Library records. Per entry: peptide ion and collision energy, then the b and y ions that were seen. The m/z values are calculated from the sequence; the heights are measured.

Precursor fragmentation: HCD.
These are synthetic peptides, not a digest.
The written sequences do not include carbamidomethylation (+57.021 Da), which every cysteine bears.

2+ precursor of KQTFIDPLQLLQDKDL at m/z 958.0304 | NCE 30
247.129	2	y2
257.161	19	b2
358.208	14	b3
375.224	25	y3
490.251	26	y4
505.277	12	b4
536.295	5	b9++
592.837	6	b10++
618.361	25	b5
731.393	24	y6
733.388	100	b6
770.922	2	b13++
830.441	2	b7
834.970	3	b14++
844.477	20	y7
892.483	40	b15++
893.983	4	y15++
943.525	14	b8
972.536	9	y8
1071.583	13	b9
1182.673	80	y10
1184.667	17	b10
1297.700	38	y11
1410.784	7	y12
1425.810	6	b12
1540.837	4	b13
1557.852	4	y13
1658.900	3	y14

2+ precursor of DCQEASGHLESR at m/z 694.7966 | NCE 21
262.151	3	y2
276.065	2	b2
391.194	3	y3
404.123	1	b3
533.166	2	b4
557.268	2	y10++
637.283	7	y11++
641.337	100	y5
698.358	2	y6
785.390	7	y7
856.427	5	y8
885.316	2	b8
985.470	4	y9
998.400	2	b9

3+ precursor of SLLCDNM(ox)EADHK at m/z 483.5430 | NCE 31
147.113	45	y1
201.123	80	b2
284.172	47	y2
399.199	9	y3
430.682	6	y7++
470.236	18	y4
488.195	19	y8++
568.211	97	y9++
599.278	20	y5
624.753	100	y10++
703.308	18	b6
860.357	13	y7
975.384	32	y8
1135.414	8	y9

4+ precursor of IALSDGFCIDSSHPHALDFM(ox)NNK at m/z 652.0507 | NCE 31
131.081	2	y2++
147.113	8	y1
185.128	100	b2
261.156	10	y2
298.213	9	b3
369.175	3	y9+++
375.199	11	y3
385.245	2	b4
447.212	2	y11+++
500.271	2	b5
505.233	3	y13+++
522.234	7	y4
557.293	11	b6
581.270	2	y15+++
601.785	22	y10++
634.614	11	y16+++
669.302	22	y5
670.314	11	y11++
683.637	3	y17+++
702.644	3	y18+++
704.361	6	b7
713.830	8	y12++
740.986	4	y19+++
757.346	29	y13++
769.997	8	y20+++
784.329	13	y6
807.691	5	y21+++
814.860	74	y14++
819.372	2	b15++
820.363	2	b22+++
864.392	3	b8
871.402	47	y15++
897.413	7	y7
911.433	3	b17++
951.417	52	y16++
968.451	10	y8
1024.951	8	y17++
1053.462	14	y18++
1105.510	7	y9
1110.975	8	y19++
1154.491	12	y20++
1202.562	29	y10

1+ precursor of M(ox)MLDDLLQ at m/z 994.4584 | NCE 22
147.076	1	y1
260.160	5	y2
279.083	6	b2
373.245	2	y3
392.167	9	b3
488.271	3	y4
507.194	15	b4
603.298	5	y5
622.221	30	b5
716.383	9	y6
735.305	87	b6
848.389	100	b7

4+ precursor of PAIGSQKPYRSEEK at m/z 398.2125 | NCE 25
147.113	7	y1
169.097	17	b2
276.155	9	y2
282.181	5	b3
303.487	7	y7+++
339.203	6	b4
406.201	3	y6++
426.235	4	b5
436.890	10	y11+++
438.898	12	b12+++
454.727	100	y7++
474.584	39	y12+++
481.912	15	b13+++
498.263	38	y13+++
518.775	18	y8++
554.293	3	b6
582.804	4	y9++
626.320	3	y10++
654.831	64	y11++
711.373	3	y12++
908.447	6	y7

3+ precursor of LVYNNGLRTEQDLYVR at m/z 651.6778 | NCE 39
175.119	100	y1
213.160	32	b2
274.187	11	y2
437.251	14	y3
550.335	90	y4
590.309	4	y9++
646.852	3	y10++
665.362	10	y5
675.362	17	y11++
732.384	20	y12++
789.405	36	y13++
793.420	19	y6
870.937	90	y14++
920.471	27	y15++
922.463	12	y7
1023.511	28	y8

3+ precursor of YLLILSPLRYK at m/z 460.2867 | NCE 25
147.113	1	y1
277.155	30	b2
310.176	1	y2
338.711	11	y5++
382.227	10	y6++
390.239	6	b3
438.769	22	y7++
466.277	1	y3
495.311	26	y8++
503.323	2	b4
551.853	100	y9++
579.361	1	y4
608.395	22	y10++
616.407	1	b5
676.414	23	y5
763.446	24	y6
876.530	28	y7
989.614	2	y8

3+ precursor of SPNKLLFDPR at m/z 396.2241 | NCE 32
136.589	1	y2++
175.119	15	y1
185.092	2	b2
194.103	1	y3++
267.637	1	y4++
270.661	1	b5++
272.172	100	y2
299.135	1	b3
324.179	1	y5++
327.203	1	b6++
387.199	1	y3
400.737	1	b7++
427.230	3	b4
501.790	1	y8++
534.267	2	y4
540.314	7	b5
550.317	1	y9++
647.351	2	y5
653.398	1	b6
760.435	2	y6
888.530	1	y7
1002.573	1	y8

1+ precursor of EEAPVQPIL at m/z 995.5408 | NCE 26
245.186	8	y2
259.092	2	b2
330.130	8	b3
342.239	33	y3
427.182	3	b4
470.297	29	y4
526.251	17	b5
654.309	100	b6
666.419	79	y6
737.456	25	y7
751.362	7	b7
864.446	18	b8

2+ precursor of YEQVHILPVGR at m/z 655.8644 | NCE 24
175.119	4	y1
232.140	7	y2
293.113	13	b2
396.248	31	y7++
421.172	54	b3
428.262	68	y4
445.782	9	y8++
509.811	40	y9++
520.240	24	b4
541.346	69	y5
574.333	14	y10++
654.430	63	y6
657.299	40	b5
770.383	44	b6
791.489	100	y7
883.467	43	b7
890.557	23	y8
1018.616	9	y9
1079.588	5	b9
1136.610	3	b10
1147.658	1	y10

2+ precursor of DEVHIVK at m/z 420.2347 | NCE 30
147.113	100	y1
245.077	95	b2
246.181	33	y2
248.666	15	y4++
298.200	28	y5++
359.265	37	y3
362.721	17	y6++
481.204	86	b4
496.324	78	y4
594.288	54	b5
595.393	82	y5
693.357	24	b6
724.435	6	y6

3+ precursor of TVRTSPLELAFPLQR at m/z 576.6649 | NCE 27
175.119	4	y1
201.123	2	b2
257.161	20	y4++
273.156	1	b5++
303.178	3	y2
321.682	11	b6++
330.695	16	y5++
357.224	1	b3
366.214	1	y6++
378.224	5	b7++
416.262	4	y3
422.756	1	y7++
442.745	38	b8++
458.272	1	b4
487.277	1	y8++
499.287	39	b9++
513.314	100	y4
534.806	19	b10++
543.819	1	y9++
545.304	7	b5
592.345	1	y10++
608.340	5	b11++
660.383	70	y5
713.409	1	b13++
731.420	44	y6
755.441	15	b7
764.436	1	y13++
844.504	15	y7
884.484	57	b8
973.547	5	y8
997.568	7	b9
1068.605	15	b10
1086.631	1	y9
1215.673	4	b11